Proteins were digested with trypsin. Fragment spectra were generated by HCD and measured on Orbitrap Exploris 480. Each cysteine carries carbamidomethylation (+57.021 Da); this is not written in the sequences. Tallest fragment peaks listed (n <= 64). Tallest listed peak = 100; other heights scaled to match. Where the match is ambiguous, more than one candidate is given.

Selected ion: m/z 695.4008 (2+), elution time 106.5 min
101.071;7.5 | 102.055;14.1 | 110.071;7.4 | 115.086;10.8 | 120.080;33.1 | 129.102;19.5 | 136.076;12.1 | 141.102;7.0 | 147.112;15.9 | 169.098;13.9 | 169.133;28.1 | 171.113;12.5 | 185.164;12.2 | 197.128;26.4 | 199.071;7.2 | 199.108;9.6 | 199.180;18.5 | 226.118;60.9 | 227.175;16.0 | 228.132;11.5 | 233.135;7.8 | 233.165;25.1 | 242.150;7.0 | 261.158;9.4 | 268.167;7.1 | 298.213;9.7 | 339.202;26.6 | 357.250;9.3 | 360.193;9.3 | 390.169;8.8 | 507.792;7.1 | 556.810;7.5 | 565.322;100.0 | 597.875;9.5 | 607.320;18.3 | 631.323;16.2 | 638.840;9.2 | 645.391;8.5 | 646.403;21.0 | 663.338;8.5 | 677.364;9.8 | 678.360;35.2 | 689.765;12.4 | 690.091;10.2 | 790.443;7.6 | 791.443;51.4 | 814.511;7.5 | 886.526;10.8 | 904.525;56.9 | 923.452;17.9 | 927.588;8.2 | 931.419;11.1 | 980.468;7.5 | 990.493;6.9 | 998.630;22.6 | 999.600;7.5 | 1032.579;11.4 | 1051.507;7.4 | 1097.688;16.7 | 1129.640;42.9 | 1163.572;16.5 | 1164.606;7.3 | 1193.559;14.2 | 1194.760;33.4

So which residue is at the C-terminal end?
Arginine, written R.

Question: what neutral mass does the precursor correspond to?
Computed: 1388.787 Da. Method: (m/z − 1.00728) × 2.

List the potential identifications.
IFPQILAVMTTR, probability 99%

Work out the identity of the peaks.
{"y10²⁺": 565.322, "y8": 904.525, "y7": 791.443, "y10": 1129.640, "y6": 678.360, "imm. F": 120.080, "internal PQI": 339.202, "a2": 233.165, "y5": 607.320, "y9": 1032.579, "y8-H2O": 886.526, "internal ILA": 298.213, "b2": 261.158, "imm. Q": 101.071, "y10-NH3²⁺": 556.810, "y9-H2O²⁺": 507.792}